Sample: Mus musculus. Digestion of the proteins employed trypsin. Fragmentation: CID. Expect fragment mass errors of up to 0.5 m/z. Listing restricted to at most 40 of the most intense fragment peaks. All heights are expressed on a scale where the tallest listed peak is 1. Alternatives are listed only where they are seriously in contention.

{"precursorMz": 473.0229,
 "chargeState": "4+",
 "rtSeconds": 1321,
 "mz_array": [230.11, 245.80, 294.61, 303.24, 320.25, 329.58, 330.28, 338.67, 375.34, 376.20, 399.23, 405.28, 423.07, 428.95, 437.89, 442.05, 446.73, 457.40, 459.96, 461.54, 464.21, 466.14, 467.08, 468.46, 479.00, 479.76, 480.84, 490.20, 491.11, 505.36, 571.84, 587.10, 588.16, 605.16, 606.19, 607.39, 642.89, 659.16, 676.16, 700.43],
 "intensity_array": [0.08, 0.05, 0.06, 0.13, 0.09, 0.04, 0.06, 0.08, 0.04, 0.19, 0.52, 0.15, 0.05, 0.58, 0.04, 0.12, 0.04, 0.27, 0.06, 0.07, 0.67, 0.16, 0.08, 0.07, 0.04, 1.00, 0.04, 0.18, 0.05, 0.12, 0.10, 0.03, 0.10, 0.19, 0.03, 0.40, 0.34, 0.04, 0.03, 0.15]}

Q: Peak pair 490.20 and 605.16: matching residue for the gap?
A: The step is 114.96; aspartate (D) has residue mass 115.03 and matches it.

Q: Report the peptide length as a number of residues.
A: It contains 12 residues.

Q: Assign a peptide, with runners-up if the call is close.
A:
- (tmt)-GEANK(tmt)PSAADNK(tmt), confident

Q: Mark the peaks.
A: 376.20 y1+; 490.20 y2+; 605.16 y3+; 303.24 y3++; 676.16 y4+; 338.67 y4++; 466.14 y7++; 479.76 b5++; 571.84 b7++; 607.39 b8++; 642.89 b9++; 700.43 b10++; 588.16 y3-NH3+; 457.40 y7-H2O++; 491.11 y2+ M+1; 606.19 y3+ M+1

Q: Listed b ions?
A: b5, b7, b8, b9 and b10.

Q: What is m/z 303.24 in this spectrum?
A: The signal at m/z 303.24 is annotated y3++: the last 3 residues (DNK), charge 2+.